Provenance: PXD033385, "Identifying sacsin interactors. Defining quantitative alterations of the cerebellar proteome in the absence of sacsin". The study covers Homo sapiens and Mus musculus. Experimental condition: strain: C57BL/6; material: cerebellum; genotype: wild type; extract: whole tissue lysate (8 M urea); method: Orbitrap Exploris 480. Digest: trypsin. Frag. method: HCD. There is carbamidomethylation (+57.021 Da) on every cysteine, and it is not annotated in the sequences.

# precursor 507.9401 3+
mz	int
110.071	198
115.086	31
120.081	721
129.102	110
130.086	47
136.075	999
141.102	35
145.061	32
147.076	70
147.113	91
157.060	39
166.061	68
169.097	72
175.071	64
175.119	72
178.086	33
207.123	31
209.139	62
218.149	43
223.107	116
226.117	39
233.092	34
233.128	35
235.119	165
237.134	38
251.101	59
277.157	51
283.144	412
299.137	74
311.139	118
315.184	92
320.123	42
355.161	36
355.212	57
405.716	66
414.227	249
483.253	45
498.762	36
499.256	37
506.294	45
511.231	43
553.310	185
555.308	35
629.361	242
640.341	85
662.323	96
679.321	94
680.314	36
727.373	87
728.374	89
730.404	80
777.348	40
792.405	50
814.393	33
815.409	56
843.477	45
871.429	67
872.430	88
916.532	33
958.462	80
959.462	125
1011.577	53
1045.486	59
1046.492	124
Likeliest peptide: PHP(+15.99)YPALTPEQKK
Match confidence: 70%
Runners-up: nothing close
Precursor neutral mass: 1520.798 Da
Annotated peaks: 147.113 (y1) | 629.361 (y5) | 315.184 (y5 2+) | 730.404 (y6) | 843.477 (y7) | 1011.577 (y9) | 506.294 (y9 2+) | 235.119 (b2) | 511.231 (b4) | 679.321 (b6) | 792.405 (b7) | 129.102 (y1-H2O) | 130.086 (y1-NH3) | 207.123 (a2) | 355.161 (PEQ internal) | 483.253 (PEQK internal) | 110.071 (imm H) | 136.075 (imm Y)